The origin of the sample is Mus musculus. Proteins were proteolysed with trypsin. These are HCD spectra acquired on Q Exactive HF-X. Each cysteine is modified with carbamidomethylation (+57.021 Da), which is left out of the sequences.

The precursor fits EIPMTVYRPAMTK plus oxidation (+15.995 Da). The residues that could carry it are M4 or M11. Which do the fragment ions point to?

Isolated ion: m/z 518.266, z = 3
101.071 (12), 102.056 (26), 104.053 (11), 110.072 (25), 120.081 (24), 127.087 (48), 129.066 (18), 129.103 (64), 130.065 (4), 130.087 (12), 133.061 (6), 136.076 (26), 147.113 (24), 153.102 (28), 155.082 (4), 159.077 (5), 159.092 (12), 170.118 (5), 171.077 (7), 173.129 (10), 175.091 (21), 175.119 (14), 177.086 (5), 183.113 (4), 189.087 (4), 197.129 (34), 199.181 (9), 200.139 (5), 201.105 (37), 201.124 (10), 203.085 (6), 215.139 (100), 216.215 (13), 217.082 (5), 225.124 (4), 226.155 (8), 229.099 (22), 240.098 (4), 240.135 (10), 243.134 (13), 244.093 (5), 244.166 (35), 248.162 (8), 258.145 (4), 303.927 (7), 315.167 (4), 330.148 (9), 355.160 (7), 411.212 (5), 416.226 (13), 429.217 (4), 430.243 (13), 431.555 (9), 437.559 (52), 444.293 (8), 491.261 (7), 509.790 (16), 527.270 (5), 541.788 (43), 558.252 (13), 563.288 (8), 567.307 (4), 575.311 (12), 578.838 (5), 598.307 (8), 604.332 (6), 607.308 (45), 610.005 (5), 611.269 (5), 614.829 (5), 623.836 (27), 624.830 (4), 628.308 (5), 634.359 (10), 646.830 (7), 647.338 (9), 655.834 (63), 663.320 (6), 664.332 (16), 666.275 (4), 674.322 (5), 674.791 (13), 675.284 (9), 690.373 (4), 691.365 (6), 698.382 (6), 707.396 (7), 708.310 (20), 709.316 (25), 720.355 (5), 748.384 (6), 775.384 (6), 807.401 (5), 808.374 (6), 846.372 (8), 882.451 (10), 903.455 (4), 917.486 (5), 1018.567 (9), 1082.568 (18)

Localization to M11 is in line with y9++ at 541.788, y7+ at 882.451 and y9+ at 1082.568; localization to M4 is not. The peptide is EIPMTVYRPAM[Oxidation]TK; the site is M11.

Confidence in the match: 99%
Assignments: 102.06 is a1+, 104.05 is M immonium, 129.10 is y1-H2O+, 130.09 is y1-NH3+, 136.08 is Y immonium, 147.11 is y1+, 215.14 is a2+, 225.12 is b2-H2O+, 243.13 is b2+, 248.16 is y2+, 330.15 is internal PMT, 429.22 is internal PMTV, 437.56 is y11+++, 491.26 is y8++, 509.79 is y9-CH4SO++, 541.79 is y9++, 563.29 is y5+, 575.31 is y10-CH4SO++, 598.31 is y10-H2O++, 607.31 is y10++, 623.84 is y11-CH4SO++, 646.83 is y11-H2O++, 647.34 is y11-H2O++ 13C, 655.83 is y11++, 748.38 is internal PMTVYR, 882.45 is y7+, 1018.57 is y9-CH4SO+, 1082.57 is y9+